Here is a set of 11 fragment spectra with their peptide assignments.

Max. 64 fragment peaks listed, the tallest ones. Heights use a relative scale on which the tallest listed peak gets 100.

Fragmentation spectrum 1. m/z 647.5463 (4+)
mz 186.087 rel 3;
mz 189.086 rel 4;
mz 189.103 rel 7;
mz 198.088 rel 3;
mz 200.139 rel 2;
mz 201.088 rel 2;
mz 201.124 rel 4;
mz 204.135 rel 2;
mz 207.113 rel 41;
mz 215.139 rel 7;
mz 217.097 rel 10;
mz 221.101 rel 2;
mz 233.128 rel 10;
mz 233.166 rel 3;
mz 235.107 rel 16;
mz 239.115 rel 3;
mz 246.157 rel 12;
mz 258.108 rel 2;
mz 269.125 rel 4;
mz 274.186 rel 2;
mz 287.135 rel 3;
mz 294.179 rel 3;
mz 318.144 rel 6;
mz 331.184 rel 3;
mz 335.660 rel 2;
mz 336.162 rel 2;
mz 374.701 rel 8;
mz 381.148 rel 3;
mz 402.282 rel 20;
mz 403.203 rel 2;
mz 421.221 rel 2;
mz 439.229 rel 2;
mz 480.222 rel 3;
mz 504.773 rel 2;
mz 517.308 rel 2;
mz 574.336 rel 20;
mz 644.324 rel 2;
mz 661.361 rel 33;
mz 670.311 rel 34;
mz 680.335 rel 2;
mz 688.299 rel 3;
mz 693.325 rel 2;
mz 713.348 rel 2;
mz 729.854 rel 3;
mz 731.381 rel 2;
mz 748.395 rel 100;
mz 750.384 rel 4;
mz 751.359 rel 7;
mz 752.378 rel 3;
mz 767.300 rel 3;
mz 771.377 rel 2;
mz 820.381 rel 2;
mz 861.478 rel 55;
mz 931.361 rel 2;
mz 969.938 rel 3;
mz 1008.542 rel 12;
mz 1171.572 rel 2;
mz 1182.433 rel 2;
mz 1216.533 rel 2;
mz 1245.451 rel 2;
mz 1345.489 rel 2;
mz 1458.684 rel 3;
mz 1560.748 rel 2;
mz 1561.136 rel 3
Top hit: FSTGQEGADHVGDDYFLSSGDKVR
Confidence in the match: probable, 90%
Runners-up: n/a
Formula: C111H163N31O41 | Calculated mass: 2586.1623 Da | Mass error: -2.4 ppm | Matched intensity: 69% | Cleavages seen: 10 of 23
Explained peaks:
ion	m/z
y7	748.395
y8	861.478
a2	207.113
y6	661.361
y5	574.336
y3	402.282
b2	235.107
y9	1008.542
b2-H2O	217.097
y7²⁺	374.701
b3-H2O	318.144
int TGQ-H2O	269.125
int LS	201.124
int ST	189.086
int TGQ	287.135
y13²⁺	729.854
int GQ	186.087
y6²⁺	331.184
y13	1458.684
y4	517.308
int QE	258.108
y9²⁺	504.773
y2	274.186

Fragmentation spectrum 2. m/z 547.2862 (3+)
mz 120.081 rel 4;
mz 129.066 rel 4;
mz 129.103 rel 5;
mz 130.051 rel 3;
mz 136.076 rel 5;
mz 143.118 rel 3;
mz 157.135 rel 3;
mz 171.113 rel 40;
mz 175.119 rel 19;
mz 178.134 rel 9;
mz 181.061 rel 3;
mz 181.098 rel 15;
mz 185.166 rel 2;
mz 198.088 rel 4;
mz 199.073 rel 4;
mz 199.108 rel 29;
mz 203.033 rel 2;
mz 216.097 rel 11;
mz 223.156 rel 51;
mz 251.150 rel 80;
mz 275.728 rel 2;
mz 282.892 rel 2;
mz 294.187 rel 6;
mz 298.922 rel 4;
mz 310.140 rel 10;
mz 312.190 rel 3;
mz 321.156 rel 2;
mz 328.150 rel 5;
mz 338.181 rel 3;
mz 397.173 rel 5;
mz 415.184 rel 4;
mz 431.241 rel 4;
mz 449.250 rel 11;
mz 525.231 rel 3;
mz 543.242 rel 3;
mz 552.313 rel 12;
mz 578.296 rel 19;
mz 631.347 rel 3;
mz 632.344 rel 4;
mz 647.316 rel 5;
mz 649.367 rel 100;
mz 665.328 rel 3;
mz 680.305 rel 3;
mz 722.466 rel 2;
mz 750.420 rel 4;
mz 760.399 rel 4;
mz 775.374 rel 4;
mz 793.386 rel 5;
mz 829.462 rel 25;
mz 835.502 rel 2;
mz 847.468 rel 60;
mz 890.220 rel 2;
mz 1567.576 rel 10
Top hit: HLPTESQPTPTLYR
Confidence in the match: secure, 99%
Runners-up: n/a
Formula: C73H114N20O23 | Calculated mass: 1638.8366 Da | Mass error: +0.1 ppm | Matched intensity: 86% | Cleavages seen: 10 of 13
Explained peaks:
ion	m/z
y5	649.367
b2	251.150
y7	847.468
a2	223.156
int PT-CO	171.113
int PT	199.108
y7-H2O	829.462
b5	578.296
y1	175.119
int PT-H2O	181.098
y4	552.313
b4	449.250
int SQ	216.097
int PTE-H2O	310.140
b7	793.386
imm(Y)	136.076
int PTE	328.150
b6-H2O	647.316
y5-NH3	632.344
int SQ-H2O	198.088
y6	750.420
int PTES	415.184
b4-H2O	431.241
b7-H2O	775.374
b6	665.328
int PTESQ	543.242
y2	338.181
y5-H2O	631.347
int LPT	312.190
y2-NH3	321.156

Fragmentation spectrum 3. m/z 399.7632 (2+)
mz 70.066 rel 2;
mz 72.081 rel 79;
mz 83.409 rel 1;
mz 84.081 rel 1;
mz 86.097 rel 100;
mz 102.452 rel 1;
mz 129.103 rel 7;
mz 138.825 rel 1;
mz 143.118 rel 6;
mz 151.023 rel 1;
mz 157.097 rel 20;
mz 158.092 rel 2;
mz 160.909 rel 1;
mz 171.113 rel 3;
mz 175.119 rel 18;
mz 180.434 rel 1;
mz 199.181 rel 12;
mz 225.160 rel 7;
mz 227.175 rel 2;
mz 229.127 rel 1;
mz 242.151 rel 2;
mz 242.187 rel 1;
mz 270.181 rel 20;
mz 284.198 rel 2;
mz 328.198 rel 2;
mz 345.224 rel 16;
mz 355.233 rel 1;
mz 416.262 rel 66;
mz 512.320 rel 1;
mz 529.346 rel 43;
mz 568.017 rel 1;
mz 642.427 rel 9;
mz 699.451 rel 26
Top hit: VGLLAGLR
Confidence in the match: secure, 99%
Runners-up: n/a
Formula: C36H67N11O9 | Calculated mass: 797.5123 Da | Mass error: -0.6 ppm | Matched intensity: 96% | Cleavages seen: 6 of 7
Explained peaks:
ion	m/z
imm(L/I)	86.097
imm(V)	72.081
y4	416.262
y5	529.346
y7	699.451
b3	270.181
b2	157.097
y1	175.119
y3	345.224
int LL-CO	199.181
y6	642.427
a2	129.103
int GL-CO	143.118
int GL	171.113
int LL	227.175
int GLL	284.198
y3-NH3	328.198
int LAG	242.151
y1-NH3	158.092
a3	242.187
y5-NH3	512.320
int GLLA	355.233

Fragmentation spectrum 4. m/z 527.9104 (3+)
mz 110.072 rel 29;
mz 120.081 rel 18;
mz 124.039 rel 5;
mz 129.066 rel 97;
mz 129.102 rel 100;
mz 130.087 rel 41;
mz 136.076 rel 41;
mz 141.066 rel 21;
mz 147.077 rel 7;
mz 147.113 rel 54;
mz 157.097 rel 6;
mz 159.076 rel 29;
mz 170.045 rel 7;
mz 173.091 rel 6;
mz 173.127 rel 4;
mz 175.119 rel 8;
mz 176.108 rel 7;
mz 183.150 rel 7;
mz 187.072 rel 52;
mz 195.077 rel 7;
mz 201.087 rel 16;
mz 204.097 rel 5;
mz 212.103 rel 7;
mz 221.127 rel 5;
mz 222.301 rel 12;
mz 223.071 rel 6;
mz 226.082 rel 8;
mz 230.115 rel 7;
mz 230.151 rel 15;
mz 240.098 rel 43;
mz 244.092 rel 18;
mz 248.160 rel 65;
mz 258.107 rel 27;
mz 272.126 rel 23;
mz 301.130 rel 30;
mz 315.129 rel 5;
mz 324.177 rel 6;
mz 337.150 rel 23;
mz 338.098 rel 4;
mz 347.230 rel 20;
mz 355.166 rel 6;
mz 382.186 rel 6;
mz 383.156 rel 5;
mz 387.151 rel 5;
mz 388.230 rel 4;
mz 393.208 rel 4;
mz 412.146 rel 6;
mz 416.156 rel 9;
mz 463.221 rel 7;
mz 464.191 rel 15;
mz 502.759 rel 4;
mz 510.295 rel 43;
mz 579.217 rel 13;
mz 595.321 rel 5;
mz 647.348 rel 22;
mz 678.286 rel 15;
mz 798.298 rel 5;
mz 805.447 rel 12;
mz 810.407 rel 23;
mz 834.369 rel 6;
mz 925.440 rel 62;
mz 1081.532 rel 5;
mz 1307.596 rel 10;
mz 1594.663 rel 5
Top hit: AGEQDGVDYHYVTK
Confidence in the match: secure, 99%
Runners-up: n/a
Formula: C69H100N18O25 | Calculated mass: 1580.7107 Da | Mass error: -0.8 ppm | Matched intensity: 78% | Cleavages seen: 10 of 13
Explained peaks:
ion	m/z
y1-H2O	129.102
b2	129.066
y2	248.160
y7	925.440
y1	147.113
int GE	187.072
b3-H2O	240.098
y4	510.295
imm(Y)	136.076
y1-NH3	130.087
int YH	301.130
int GE-CO	159.076
imm(H)	110.072
b3	258.107
y6	810.407
int DGV	272.126
y5	647.348
y3	347.230
int QD	244.092
y2-H2O	230.151
int YHY	464.191
int DYHY	579.217
y11-NH3	1307.596
int DYH	416.156
y7²⁺	463.221
a3	230.115
y5²⁺	324.177
int GV	157.097
int GEQ	315.129
y9	1081.532
int DGVD	387.151

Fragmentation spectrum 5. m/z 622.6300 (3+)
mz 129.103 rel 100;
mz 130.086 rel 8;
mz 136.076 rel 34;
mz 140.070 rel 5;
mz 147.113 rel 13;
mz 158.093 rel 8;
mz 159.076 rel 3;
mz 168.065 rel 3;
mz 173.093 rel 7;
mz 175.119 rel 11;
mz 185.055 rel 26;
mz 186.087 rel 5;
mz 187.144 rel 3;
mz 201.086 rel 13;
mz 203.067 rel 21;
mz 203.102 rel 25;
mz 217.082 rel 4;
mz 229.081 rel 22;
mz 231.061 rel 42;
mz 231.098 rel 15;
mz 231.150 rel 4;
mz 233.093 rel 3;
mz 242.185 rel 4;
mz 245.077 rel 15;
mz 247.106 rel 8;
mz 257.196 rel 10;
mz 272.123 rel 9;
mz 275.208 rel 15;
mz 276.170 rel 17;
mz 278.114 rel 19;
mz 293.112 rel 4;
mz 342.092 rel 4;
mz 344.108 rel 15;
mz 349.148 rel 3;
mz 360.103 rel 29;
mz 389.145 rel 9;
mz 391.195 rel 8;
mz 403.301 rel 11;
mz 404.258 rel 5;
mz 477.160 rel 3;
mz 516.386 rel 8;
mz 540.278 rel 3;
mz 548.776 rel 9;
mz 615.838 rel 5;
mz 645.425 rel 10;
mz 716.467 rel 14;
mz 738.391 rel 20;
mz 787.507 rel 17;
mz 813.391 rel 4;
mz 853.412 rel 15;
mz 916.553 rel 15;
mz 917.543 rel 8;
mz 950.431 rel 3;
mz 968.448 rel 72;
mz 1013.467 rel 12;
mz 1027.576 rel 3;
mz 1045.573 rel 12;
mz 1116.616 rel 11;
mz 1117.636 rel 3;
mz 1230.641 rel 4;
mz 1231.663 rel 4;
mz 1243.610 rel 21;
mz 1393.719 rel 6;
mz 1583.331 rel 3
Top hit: [Acetyl]-ADDEYNAEEAAELKKK
Confidence in the match: secure, 99%
Runners-up: n/a
Formula: C79H124N20O32 | Calculated mass: 1864.8691 Da | Mass error: -0.5 ppm | Matched intensity: 46% | Cleavages seen: 14 of 15
Explained peaks:
ion	m/z
y1-H2O	129.103
imm(Y)	136.076
int DDE	360.103
b2	229.081
y7	787.507
y8	916.553
y2	275.208
b3	344.108
y6	716.467
a2	201.086
y1	147.113
y9	1045.573
y3	403.301
y10	1116.616
y5	645.425
y2-H2O	257.196
int EAA	272.123
y1-NH3	130.086
y4	516.386
y12	1393.719
y11²⁺	615.838
int DDE-H2O	342.092
y9-H2O	1027.576
int YNA	349.148

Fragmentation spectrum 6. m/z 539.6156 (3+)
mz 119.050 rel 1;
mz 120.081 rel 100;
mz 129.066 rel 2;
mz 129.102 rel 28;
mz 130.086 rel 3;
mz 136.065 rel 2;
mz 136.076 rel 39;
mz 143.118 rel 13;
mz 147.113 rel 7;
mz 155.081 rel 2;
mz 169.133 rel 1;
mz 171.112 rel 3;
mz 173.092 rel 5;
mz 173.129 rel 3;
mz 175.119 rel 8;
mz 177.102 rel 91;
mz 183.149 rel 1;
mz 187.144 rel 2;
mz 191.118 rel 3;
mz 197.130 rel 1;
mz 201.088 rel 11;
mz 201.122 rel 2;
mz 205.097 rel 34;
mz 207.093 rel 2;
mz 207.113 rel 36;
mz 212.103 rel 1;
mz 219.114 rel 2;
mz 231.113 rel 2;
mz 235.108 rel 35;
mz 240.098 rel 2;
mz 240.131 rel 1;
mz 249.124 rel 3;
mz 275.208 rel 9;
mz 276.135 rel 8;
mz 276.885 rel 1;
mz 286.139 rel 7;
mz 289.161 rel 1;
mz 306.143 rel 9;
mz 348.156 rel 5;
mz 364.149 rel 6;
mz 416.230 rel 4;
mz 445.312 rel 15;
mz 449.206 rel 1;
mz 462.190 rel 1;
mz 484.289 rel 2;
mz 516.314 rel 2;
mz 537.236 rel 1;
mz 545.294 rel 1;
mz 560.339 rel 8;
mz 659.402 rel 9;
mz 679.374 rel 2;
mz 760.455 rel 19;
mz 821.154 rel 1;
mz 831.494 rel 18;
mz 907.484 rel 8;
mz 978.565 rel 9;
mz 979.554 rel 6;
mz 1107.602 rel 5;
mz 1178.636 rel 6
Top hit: GFAYAEFATVDGLKK
Confidence in the match: secure, 99%
Runners-up: n/a
Formula: C76H113N17O22 | Calculated mass: 1615.8246 Da | Mass error: +0.2 ppm | Matched intensity: 90% | Cleavages seen: 12 of 14
Explained peaks:
ion	m/z
imm(F)	120.081
a2	177.102
imm(Y)	136.076
int AY-CO	207.113
int AY	235.108
b2	205.097
y1-H2O	129.102
y7	760.455
y8	831.494
y4	445.312
int GL-CO	143.118
int AE	201.088
y9	978.565
y6	659.402
y2	275.208
int AYA	306.143
b3	276.135
y5	560.339
int DGL	286.139
y1	147.113
int YAE	364.149
y11	1178.636
int AT	173.092
int AEF	348.156
y10	1107.602
y1-NH3	130.086
int TV-CO	173.129
int GL	171.112
int FA-CO	191.118
int TV	201.122
int FA	219.114
int AT-H2O	155.081
int EFAT	449.206
y10-H2O²⁺	545.294

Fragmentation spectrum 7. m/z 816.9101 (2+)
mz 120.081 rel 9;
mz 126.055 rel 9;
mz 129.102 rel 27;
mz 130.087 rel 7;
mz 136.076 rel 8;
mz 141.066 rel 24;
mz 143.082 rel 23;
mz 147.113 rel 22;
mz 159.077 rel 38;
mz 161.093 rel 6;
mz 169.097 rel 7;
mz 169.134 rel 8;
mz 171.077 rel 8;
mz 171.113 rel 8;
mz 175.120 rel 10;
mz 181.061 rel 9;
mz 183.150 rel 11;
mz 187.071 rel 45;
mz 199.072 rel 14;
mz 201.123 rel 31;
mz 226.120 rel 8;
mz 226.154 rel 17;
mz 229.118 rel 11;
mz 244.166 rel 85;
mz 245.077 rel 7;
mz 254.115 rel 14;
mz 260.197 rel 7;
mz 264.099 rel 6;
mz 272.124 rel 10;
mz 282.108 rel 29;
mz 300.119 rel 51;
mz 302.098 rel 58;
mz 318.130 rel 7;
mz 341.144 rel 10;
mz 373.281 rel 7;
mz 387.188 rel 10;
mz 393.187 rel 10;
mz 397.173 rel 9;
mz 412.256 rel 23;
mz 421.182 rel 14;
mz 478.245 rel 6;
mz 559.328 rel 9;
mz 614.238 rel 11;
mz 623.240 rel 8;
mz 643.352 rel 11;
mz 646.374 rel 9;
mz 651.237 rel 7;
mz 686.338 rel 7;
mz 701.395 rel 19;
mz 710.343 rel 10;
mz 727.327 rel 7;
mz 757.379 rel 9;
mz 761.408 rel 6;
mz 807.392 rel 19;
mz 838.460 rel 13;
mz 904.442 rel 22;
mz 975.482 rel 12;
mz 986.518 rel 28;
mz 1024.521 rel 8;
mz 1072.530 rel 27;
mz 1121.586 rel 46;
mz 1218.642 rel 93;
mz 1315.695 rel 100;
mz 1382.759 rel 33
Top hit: [Acetyl]-SSTPPPWHAAFPAPK
Confidence in the match: secure, 99%
Runners-up: n/a
Formula: C78H109N19O20 | Calculated mass: 1631.8096 Da | Mass error: -2.4 ppm | Matched intensity: 49% | Cleavages seen: 9 of 14
Explained peaks:
ion	m/z
y12	1315.695
y11	1218.642
y2	244.166
b3-H2O	300.119
y10	1121.586
y1-H2O	129.102
y4	412.256
int AA	143.082
y1	147.113
y7	701.395
y2-H2O	226.154
b2-H2O	199.072
y8	838.460
int PWHAAF	710.343
imm(F)	120.081
y5	559.328
b4-H2O	397.173
int PA	169.097
int PPPWHA	686.338
b3	318.130
y1-NH3	130.087
int PPPW	478.245

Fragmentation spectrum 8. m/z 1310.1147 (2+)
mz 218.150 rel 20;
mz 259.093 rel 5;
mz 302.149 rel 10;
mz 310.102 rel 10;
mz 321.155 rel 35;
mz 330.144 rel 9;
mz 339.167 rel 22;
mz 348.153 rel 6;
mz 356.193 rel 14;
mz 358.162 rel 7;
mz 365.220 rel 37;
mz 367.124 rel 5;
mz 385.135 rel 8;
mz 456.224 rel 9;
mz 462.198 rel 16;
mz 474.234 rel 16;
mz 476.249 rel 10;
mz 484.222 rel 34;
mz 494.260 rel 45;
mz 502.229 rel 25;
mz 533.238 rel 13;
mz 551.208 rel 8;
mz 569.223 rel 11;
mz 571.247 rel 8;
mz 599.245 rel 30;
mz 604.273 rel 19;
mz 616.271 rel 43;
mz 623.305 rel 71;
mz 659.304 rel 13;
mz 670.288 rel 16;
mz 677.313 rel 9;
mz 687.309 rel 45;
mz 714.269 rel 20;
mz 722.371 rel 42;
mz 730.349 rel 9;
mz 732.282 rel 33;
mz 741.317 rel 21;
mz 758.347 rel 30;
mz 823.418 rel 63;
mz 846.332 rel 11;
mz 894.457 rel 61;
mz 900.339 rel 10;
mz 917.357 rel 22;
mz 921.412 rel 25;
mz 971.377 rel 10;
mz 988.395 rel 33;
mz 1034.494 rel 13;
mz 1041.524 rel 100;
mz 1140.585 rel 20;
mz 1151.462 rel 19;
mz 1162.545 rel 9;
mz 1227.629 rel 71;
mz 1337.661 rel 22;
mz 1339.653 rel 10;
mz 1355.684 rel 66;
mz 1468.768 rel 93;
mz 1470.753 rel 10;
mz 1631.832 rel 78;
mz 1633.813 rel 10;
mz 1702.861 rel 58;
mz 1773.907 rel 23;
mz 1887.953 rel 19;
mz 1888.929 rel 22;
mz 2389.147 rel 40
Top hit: DDPGPSYNAAYLQSVFATVEEFAK
Confidence in the match: secure, 99%
Runners-up: n/a
Formula: C119H171N27O40 | Calculated mass: 2618.2177 Da | Mass error: -1.1 ppm | Matched intensity: 77% | Cleavages seen: 19 of 23
Explained peaks:
ion	m/z
y9	1041.524
y13	1468.768
y14	1631.832
y11	1227.629
y5	623.305
y12	1355.684
y7	823.418
y8	894.457
y15	1702.861
y4	494.260
int PGPSYN	616.271
y6	722.371
y22	2389.147
y3	365.220
b7	732.282
b10	988.395
int PGPSY	502.229
y16	1773.907
b9	917.357
y12-H2O	1337.661
int PGPS	339.167
b7-H2O	714.269
y10	1140.585
y2	218.150
b11	1151.462
int PSYNAA	604.273
y17	1887.953
int PSYN	462.198
int PSYNA	533.238
b6	569.223
b8	846.332
b10-NH3	971.377
b9-NH3	900.339
y4-H2O	476.249
b3-H2O	310.102
int PSY-H2O	330.144
b6-H2O	551.208
b4	385.135
int VEE	358.162
int PSY	348.153
int EE	259.093
b4-H2O	367.124

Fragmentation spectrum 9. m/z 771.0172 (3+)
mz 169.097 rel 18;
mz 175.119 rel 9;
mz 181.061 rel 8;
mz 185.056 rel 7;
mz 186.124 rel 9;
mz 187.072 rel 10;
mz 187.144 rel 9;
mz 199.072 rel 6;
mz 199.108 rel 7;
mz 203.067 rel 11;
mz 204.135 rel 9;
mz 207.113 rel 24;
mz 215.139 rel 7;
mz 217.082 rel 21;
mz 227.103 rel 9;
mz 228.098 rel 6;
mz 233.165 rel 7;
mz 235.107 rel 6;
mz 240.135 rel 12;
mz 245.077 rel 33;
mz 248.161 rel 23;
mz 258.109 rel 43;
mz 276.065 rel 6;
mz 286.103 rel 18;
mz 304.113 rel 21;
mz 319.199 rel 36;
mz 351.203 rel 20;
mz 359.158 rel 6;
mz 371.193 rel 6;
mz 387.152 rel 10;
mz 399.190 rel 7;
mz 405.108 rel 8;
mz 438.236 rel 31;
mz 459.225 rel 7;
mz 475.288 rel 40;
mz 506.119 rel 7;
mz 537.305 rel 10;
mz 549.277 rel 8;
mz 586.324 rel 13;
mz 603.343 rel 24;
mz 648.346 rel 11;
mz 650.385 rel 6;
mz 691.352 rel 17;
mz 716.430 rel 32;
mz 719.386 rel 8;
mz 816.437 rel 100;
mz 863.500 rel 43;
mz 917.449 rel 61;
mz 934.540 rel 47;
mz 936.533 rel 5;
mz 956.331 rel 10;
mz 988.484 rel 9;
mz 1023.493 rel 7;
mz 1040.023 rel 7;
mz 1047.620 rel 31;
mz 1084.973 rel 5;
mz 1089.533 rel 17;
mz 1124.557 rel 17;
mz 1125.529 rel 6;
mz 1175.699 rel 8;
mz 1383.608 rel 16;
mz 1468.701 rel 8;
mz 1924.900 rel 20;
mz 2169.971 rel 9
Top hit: AADEC[Carbamidomethyl]DDDDEKLAFLQGVATK
Confidence in the match: secure, 99%
Runners-up: n/a
Formula: C96H151N25O39S | Calculated mass: 2310.0322 Da | Mass error: -1.0 ppm | Matched intensity: 36% | Cleavages seen: 10 of 20
Explained peaks:
ion	m/z
y9	934.540
y8	863.500
b3	258.109
y5	475.288
y3	319.199
y7	716.430
y10	1047.620
y6	603.343
y2	248.161
y17	1924.900
y6-NH3	586.324
b4	387.152
int DEC[Carbamidomethyl]	405.108
int C[Carbamidomethyl]DDD	506.119
a4	359.158

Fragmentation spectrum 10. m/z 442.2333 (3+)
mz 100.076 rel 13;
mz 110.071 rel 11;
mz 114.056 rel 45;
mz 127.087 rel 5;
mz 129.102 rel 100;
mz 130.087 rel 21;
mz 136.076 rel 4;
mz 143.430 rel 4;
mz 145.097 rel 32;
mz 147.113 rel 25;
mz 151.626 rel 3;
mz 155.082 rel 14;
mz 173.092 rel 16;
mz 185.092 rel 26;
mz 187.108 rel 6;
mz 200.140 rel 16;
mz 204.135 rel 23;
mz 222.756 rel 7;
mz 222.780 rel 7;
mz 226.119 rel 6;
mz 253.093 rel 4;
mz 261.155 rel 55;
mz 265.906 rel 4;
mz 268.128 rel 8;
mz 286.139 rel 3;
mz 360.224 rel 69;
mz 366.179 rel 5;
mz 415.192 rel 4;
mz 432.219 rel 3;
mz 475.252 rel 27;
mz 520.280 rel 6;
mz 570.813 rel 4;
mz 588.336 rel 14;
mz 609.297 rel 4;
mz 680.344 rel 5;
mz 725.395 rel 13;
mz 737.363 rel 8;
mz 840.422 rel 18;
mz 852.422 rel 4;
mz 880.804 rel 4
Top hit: [Acetyl]-AATAKDHLDVGGK
Confidence in the match: secure, 99%
Runners-up: n/a
Formula: C56H93N17O20 | Calculated mass: 1323.6783 Da | Mass error: -0.2 ppm | Matched intensity: 88% | Cleavages seen: 11 of 12
Explained peaks:
ion	m/z
y1-H2O	129.102
y4	360.224
y3	261.155
b1	114.056
int AT-CO	145.097
y5	475.252
b2	185.092
y1	147.113
y2	204.135
y1-NH3	130.087
y8	840.422
int AK	200.140
int AT	173.092
int AT-H2O	155.082
y6	588.336
y7	725.395
imm(H)	110.071
b3-H2O	268.128
b7	737.363
y10²⁺	520.280
y2-NH3	187.108
int DHL	366.179
int DH	253.093
b3	286.139

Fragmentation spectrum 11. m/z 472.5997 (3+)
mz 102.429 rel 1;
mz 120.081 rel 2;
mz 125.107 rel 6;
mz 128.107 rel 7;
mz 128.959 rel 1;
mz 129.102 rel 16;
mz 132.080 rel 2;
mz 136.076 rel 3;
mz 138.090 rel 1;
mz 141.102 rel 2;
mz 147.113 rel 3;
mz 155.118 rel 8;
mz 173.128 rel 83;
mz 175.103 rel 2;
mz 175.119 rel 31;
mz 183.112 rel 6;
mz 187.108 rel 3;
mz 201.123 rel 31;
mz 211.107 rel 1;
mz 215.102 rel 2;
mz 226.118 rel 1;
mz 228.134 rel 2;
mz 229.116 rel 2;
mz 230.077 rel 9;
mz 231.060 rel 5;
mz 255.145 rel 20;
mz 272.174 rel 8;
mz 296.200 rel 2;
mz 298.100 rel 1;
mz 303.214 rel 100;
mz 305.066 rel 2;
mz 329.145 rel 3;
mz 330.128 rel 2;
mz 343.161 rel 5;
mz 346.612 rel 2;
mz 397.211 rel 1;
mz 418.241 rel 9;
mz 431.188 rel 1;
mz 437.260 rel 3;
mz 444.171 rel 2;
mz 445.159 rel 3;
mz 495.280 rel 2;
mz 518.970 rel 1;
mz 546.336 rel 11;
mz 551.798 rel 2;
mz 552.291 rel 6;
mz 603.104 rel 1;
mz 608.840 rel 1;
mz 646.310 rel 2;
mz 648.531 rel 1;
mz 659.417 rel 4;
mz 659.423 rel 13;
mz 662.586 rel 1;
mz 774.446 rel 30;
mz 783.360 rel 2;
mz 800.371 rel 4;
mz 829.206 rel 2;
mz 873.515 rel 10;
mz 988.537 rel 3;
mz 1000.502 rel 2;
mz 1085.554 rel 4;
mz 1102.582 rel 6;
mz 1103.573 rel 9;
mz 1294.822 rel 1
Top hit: LSINDVDLKDKR
Confidence in the match: secure, 99%
Runners-up: n/a
Formula: C60H106N18O21 | Calculated mass: 1414.7780 Da | Mass error: -0.5 ppm | Matched intensity: 73% | Cleavages seen: 10 of 11
Explained peaks:
ion	m/z
y2	303.214
a2	173.128
y1	175.119
b2	201.123
y6	774.446
y5	659.423
y4	546.336
y7	873.515
int ND	230.077
y3	418.241
b2-H2O	183.112
y9	1102.582
int IND	343.161
y9-NH3	1085.554
int NDV	329.145
int DV-CO	187.108
y7²⁺	437.260
y8	988.537
y9²⁺	551.798
int NDVD	444.171
int IN	228.134
int DVD	330.128
int DV	215.102
b3-H2O	296.200
int DL	229.116

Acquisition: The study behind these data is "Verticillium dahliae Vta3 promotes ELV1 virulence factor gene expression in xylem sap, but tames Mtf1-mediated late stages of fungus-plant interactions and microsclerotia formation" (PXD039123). The sample under study is from Verticillium dahliae JR2. Proteolysis was carried out with trypsin. Which instrument? Q Exactive HF. Where isotope peaks gave a fragment's charge, it was converted to its singly charged m/z.